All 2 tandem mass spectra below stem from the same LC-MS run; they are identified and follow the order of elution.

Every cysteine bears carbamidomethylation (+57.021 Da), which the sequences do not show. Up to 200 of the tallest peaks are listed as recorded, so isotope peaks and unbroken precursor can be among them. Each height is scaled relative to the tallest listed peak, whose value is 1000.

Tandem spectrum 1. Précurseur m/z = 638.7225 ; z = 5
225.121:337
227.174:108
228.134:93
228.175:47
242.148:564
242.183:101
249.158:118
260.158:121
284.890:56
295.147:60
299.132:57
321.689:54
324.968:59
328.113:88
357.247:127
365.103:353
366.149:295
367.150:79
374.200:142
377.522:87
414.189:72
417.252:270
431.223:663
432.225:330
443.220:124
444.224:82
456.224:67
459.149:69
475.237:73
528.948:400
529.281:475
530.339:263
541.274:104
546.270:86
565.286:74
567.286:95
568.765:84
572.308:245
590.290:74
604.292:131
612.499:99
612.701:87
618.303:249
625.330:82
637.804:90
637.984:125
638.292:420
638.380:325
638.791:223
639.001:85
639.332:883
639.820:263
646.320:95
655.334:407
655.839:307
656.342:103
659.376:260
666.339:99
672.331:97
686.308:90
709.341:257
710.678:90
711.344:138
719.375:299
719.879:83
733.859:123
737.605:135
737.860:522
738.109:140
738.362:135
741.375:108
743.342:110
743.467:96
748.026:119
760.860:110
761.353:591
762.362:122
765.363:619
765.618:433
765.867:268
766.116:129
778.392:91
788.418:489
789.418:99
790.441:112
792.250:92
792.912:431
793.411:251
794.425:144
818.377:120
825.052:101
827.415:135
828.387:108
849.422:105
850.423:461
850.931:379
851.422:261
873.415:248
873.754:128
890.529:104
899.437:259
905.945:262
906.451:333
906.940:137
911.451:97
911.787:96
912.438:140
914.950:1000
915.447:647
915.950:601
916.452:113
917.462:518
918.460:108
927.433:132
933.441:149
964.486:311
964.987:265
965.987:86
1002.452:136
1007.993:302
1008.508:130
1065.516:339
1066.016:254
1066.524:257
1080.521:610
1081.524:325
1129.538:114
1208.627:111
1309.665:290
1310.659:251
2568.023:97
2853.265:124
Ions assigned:
914.950,y14++
915.447,y14++ iso1
1080.521,y8
915.950,y14++ iso2
242.148,b2
917.462,y7
788.418,y6
529.281,y12+++ iso1
850.423,y13++
792.912,y12++
655.334,y10++
528.948,y12+++
850.931,y13++ iso1
1065.516,y17++
225.121,b2-NH3
906.451,y14-NH3++
1081.524,y8 iso1
964.486,y15++
655.839,y10++ iso1
1007.993,y16++
719.375,y11++
1309.665,y10
417.252,y3
964.987,y15++ iso1
530.339,y4
905.945,y14-H2O++
659.376,y5
899.437,y7-H2O
1066.524,y17++ iso2
1066.016,y17++ iso1
1310.659,y10 iso1
793.411,y12++ iso1
873.415,y21+++
873.754,y21+++ iso1
1129.538,y18++
916.452,y14++ iso3
1208.627,y9
918.460,y7 iso1
656.342,y10++ iso2
242.183,int LK
789.418,y6 iso1
672.331,y16+++
567.286,y13+++
646.320,y10-H2O++
228.134,int IN
710.678,y17+++
719.879,y11++ iso1
590.290,y24^5
Ranked matches:
1) LQSELKTMQDSVEDFKTKYEEEINKR picked at isotope +1: highly likely

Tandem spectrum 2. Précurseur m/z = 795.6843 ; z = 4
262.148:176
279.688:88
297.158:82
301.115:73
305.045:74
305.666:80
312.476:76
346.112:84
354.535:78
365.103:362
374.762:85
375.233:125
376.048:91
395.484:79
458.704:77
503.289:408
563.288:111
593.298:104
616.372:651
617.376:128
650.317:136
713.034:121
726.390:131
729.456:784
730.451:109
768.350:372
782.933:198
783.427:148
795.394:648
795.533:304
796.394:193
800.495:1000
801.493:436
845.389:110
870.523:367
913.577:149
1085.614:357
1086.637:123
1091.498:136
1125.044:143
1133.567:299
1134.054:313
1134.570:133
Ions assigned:
800.495,y7
729.456,y6
616.372,y5
801.493,y7 iso1
503.289,y4
870.523,b8
1085.614,y10
1133.567,b21++
782.933,b14++
262.148,y2
913.577,y8
783.427,b14++ iso1
1125.044,b21-NH3++
726.390,b13++
617.376,y5 iso1
375.233,y3
Ranked matches:
1) VSTLKDIIPHPSYLQEGSQGDIALLQLSR picked at isotope +1: highly likely

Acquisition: Source species: Homo sapiens. Sample details: material: urine; method: MStern blot, Q Exactive, 75 min gradient, DDA. Digestion was done with trypsin. MS2 fragmentation method: HCD.